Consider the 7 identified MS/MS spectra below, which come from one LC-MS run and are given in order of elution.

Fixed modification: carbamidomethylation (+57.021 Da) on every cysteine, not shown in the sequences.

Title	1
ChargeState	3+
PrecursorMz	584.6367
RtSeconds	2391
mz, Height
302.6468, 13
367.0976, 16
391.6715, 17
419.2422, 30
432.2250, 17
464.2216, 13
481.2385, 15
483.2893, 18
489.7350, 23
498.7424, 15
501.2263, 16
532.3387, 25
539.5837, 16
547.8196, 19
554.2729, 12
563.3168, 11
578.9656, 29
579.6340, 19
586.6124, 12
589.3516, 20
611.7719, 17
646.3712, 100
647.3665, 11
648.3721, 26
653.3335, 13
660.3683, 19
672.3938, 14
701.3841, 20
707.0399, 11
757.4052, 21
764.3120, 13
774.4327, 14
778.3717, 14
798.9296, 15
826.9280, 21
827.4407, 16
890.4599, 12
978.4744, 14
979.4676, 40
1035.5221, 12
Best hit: GKYHTLYDQGGLMLR
Confidence: 90%
Modifications: none | Order not fixed by the main ion series: G1-Y7, G11-L12, M13-R15
Ion assignments: y3 (419.2422); b7²⁺ (432.2250); b8²⁺ (489.7350); prec-NH3³⁺ (578.9656); y5 (589.3516); y6 (646.3712); y7-NH3 (757.4052); y7 (774.4327); b8 (978.4744)

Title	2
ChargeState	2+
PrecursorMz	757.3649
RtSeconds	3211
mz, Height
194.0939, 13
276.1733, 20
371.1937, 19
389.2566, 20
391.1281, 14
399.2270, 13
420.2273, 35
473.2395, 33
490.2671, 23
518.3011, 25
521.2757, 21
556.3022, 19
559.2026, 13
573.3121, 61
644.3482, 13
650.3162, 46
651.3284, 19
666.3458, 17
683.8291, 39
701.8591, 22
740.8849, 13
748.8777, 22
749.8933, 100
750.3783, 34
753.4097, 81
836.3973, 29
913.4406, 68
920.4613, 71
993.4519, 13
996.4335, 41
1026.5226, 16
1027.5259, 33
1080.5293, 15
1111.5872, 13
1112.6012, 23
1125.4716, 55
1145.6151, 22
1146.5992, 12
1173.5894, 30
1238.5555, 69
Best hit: FKLECWETCLK
Confidence: 99%
Modifications: only the fixed ones | Order not fixed by the main ion series: C9-K11
Ion assignments: b2 (276.1733); b3 (389.2566); internal ETC (391.1281); y3 (420.2273); b4 (518.3011); y4 (521.2757); y5 (650.3162); y10²⁺ (683.8291); y6 (836.3973); b7 (993.4519); y7 (996.4335); y8 (1125.4716); y9 (1238.5555)

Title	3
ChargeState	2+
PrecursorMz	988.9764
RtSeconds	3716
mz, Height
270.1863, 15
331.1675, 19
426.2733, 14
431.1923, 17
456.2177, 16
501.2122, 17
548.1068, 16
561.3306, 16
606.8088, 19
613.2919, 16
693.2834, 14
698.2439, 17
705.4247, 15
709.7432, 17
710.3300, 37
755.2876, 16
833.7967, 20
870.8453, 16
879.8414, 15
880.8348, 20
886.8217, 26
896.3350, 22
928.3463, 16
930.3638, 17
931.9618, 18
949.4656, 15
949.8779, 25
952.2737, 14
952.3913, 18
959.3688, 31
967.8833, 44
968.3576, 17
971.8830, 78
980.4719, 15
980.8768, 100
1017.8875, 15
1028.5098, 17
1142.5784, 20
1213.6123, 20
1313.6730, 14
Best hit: NLESGYTALHYSVFYGR
Confidence: 90%
Modifications: none | Order not fixed by the main ion series: L2-Y6, A8-L9, H10-R17
Ion assignments: y10²⁺ (606.8088); y16²⁺ (931.9618); b9 (949.4656); prec-NH3²⁺ (980.4719); y8 (1028.5098); y11 (1313.6730)

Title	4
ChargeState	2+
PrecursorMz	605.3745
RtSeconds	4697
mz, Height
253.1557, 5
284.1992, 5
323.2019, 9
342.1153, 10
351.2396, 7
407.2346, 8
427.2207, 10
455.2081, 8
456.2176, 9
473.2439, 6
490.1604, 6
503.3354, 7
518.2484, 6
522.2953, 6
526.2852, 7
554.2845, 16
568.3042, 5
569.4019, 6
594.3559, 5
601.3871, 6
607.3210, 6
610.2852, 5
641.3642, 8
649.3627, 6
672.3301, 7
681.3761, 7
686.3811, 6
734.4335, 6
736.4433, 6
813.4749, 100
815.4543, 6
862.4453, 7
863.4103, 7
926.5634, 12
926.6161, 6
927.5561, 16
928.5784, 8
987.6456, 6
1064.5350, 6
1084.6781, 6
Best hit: GLLLPDELVLK
Confidence: 90%
Modifications: none | Order not fixed by the main ion series: G1-L3, P5-D6, E7-K11
Ion assignments: b3 (284.1992); y7²⁺ (407.2346); internal PDELV (554.2845); y5 (601.3871); y7 (813.4749); y8 (926.5634)

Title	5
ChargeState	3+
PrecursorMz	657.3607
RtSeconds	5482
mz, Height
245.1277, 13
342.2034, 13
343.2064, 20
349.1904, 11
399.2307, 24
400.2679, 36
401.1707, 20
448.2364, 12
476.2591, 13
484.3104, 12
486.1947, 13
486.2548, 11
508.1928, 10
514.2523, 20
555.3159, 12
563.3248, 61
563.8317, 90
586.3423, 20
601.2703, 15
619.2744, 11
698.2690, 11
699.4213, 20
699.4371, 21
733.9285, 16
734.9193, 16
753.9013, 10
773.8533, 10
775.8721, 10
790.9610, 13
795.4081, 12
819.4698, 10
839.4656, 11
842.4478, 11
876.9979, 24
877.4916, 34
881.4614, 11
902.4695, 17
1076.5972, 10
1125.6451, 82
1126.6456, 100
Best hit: AFDGLDLIPSEILWRPK
Confidence: 90%
Modifications: none | Order not fixed by the main ion series: A1-L5, P9-I12, R15-K17
Ion assignments: internal LDL (342.2034); y3 (400.2679); internal DGLD (401.1707); y9²⁺ (563.3248); y4 (586.3423); b6-H2O (601.2703); b6 (619.2744); y5 (699.4371); y12²⁺ (733.9285); y9 (1125.6451); y9 M+1 (1126.6456)

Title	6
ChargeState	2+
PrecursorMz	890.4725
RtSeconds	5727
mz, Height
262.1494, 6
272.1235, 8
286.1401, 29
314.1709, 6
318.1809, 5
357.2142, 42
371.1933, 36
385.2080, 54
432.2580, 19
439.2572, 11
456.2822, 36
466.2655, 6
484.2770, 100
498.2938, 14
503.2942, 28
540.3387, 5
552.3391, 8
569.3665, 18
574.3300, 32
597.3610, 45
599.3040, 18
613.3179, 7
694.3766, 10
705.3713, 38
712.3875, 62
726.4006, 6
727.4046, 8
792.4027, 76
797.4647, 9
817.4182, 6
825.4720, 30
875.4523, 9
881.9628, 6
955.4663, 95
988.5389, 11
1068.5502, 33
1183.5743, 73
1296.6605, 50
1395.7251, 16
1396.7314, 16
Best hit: IGDVVIDIYAM(ox)AAGLSR
Confidence: 99%
Modifications: oxidation on M11 | Order not fixed by the main ion series: I1-D3, A10-M11, G14-L15, S16-R17
Ion assignments: y2 (262.1494); internal GDV (272.1235); b3 (286.1401); internal DVV (314.1709); a4 (357.2142); internal GDVV (371.1933); b4 (385.2080); y4 (432.2580); a5 (456.2822); b5-H2O (466.2655); b5 (484.2770); y5 (503.2942); a6 (569.3665); y6 (574.3300); b6 (597.3610); b7-H2O (694.3766); b7 (712.3875); y8 (792.4027); b8 (825.4720); prec-NH3²⁺ (881.9628); y9 (955.4663); b9 (988.5389); y10 (1068.5502); y11 (1183.5743); y12 (1296.6605); y13 (1395.7251); y13 M+1 (1396.7314)

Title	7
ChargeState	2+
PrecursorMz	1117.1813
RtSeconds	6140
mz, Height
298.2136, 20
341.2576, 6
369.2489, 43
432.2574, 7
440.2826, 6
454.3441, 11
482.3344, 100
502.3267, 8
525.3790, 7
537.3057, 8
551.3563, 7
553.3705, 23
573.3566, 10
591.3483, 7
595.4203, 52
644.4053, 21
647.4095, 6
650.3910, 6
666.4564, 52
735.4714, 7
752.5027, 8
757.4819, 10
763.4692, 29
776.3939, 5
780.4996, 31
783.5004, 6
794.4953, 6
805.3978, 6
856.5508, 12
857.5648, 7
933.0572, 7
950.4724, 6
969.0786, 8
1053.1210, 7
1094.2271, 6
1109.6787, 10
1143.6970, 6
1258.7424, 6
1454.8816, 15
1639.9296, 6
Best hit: AIIAIIANPVNSTVVIAAEILK
Confidence: 99%
Modifications: none | Order not fixed by the main ion series: A1-I3, P9-N11, S12-V14, E19-K22
Ion assignments: b3 (298.2136); a4 (341.2576); b4 (369.2489); b5 (482.3344); y4 (502.3267); y5 (573.3566); b6 (595.4203); y6 (644.4053); b7 (666.4564); a8 (752.5027); y7 (757.4819); b8-NH3 (763.4692); b8 (780.4996); y8 (856.5508); y18²⁺ (933.0572); y11 (1143.6970)

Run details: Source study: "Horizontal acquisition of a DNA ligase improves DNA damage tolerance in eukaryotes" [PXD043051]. Source species: Adineta vaga. Sample conditions: material: whole animal soluble protein extract. The proteins were cleaved with trypsin. Instrument: timsTOF Pro.